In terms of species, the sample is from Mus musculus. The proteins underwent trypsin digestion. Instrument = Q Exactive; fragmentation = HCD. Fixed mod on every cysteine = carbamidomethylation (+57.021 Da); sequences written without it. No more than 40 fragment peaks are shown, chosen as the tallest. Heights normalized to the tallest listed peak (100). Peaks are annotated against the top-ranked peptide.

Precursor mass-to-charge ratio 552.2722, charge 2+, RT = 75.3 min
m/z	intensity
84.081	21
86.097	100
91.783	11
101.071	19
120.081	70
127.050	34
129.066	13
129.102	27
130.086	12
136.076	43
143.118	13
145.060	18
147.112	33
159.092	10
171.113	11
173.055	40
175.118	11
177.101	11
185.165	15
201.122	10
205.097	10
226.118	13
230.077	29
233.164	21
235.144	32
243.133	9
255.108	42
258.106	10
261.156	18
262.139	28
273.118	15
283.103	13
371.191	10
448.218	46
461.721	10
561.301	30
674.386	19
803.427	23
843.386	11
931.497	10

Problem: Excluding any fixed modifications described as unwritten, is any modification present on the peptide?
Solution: No, nothing to report.

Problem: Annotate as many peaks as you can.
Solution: y1 (147.112) | y2 (262.139) | y3 (448.218) | y4 (561.301) | y5 (674.386) | y6 (803.427) | b2 (173.055) | b3 (230.077) | y1-H2O (129.102) | y1-NH3 (130.086) | b4-H2O (283.103) | a2 (145.060) | GA-CO internal (101.071) | GA internal (129.066) | EL internal (243.133) | GAE internal (258.106) | GAEL internal (371.191) | imm K-NH3 (84.081) | imm L/I (86.097) | imm W (159.092)

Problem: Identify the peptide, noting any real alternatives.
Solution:
#1 GDGAELIWDK - very strong, 99%

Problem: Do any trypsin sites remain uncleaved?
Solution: The peptide contains none.

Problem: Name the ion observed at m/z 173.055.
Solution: It is b2 at m/z 173.055: the first 2 residues (GD), charge 1+.

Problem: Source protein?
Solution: SUMO-activating enzyme subunit 2 (Uba2, Q9Z1F9), residues 335 to 344.